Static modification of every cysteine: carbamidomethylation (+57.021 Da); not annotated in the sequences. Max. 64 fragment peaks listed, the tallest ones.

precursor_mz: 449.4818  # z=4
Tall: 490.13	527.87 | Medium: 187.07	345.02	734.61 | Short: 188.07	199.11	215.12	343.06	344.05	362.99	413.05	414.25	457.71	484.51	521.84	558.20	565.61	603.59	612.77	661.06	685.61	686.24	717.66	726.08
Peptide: TLIPFQKDFYKEHE [99%]
Modifications: none; Molecular formula: C85H123N19O24; Calculated monoisotopic mass: 1793.8988 Da; Error: -0.4 ppm; Explained intensity: 76%; Bonds covered: 4 of 13; Source protein: ATP-dependent RNA helicase dbp2 (dbp2, P24782); Measured neutral mass: 1793.898 Da; Order taken from the database: F5-E14
Explained peaks: {"y10++": 686.24, "y11++": 734.61, "y11+++": 490.13, "y12+++": 527.87, "y13+++": 565.61, "b2": 215.12, "a2": 187.07}

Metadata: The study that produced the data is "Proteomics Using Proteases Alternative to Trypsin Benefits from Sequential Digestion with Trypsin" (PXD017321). Organism(s): Schizosaccharomyces pombe OY26. Sample conditions: strain: oy26; material: whole cell lysate; extract: in-gel digest with GluC. Digest: Glu-C. Spectra were recorded on LTQ Orbitrap Elite using CID fragmentation. Low-resolution MS/MS; allow 0.5 m/z on fragment masses.